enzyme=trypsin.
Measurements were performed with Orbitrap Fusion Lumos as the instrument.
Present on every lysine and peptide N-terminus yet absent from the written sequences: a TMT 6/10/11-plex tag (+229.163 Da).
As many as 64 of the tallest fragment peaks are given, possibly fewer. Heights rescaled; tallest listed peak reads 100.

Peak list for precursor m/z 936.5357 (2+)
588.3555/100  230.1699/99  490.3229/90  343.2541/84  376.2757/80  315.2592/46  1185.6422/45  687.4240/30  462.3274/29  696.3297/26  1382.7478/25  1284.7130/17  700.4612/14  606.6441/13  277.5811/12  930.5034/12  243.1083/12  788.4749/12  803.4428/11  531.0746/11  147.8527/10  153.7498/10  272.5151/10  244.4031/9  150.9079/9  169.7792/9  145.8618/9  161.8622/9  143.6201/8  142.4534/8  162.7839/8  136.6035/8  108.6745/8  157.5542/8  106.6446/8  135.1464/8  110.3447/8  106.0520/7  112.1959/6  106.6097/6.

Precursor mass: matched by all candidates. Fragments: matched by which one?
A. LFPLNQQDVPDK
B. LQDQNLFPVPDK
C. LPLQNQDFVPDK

A, which is LFPLNQQDVPDK.

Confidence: 99%
Peak labels: {"230.1699": "cleaved tag", "243.1083": "int. NQ", "315.2592": "a1", "343.2541": "b1", "376.2757": "y1", "462.3274": "a2", "490.3229": "b2", "588.3555": "y3", "687.4240": "y4", "696.3297": "int. PLNQQD", "700.4612": "b4", "930.5034": "y6", "1185.6422": "b8", "1284.7130": "b9", "1382.7478": "y10"}